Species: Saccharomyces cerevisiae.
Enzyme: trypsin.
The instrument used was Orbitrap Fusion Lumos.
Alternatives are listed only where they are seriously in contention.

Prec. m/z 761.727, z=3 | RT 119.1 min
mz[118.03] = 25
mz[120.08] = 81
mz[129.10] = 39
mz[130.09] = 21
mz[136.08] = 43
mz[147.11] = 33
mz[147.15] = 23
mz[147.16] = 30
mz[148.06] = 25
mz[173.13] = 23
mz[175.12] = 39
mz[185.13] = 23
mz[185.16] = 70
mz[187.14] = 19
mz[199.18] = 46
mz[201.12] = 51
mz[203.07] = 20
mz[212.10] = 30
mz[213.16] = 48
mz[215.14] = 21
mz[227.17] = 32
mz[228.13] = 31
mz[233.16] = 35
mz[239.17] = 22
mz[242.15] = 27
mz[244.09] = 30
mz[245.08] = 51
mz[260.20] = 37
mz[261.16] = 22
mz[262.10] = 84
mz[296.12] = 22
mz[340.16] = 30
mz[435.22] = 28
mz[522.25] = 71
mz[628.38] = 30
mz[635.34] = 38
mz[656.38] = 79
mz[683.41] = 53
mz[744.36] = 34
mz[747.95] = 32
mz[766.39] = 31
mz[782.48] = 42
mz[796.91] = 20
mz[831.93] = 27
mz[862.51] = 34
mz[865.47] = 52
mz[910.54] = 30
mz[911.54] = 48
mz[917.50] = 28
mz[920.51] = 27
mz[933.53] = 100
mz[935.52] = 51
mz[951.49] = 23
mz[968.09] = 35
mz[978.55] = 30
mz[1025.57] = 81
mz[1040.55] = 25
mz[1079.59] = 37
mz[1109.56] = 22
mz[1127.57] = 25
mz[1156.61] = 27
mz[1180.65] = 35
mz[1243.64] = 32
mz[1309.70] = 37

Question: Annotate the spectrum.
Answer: 120.08 (imm(F)), 129.10 (y1-H2O), 130.09 (y1-NH3), 136.08 (imm(Y)), 147.11 (y1), 187.14 (y3^2), 260.20 (y2), 628.38 (a5), 656.38 (b5), 683.41 (y5), 782.48 (y6), 910.54 (y7), 951.49 (b8-H2O), 1025.57 (y8), 1040.55 (b9), 1109.56 (b10-H2O), 1127.57 (b10), 1156.61 (y9), 1243.64 (y10)

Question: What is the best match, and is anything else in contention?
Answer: KWDLLPDTASMDQVYFILK 0.99

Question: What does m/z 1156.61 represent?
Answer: Assignment for m/z 1156.61: y9, i.e. the last 9 residues (MDQVYFILK), charge 1+.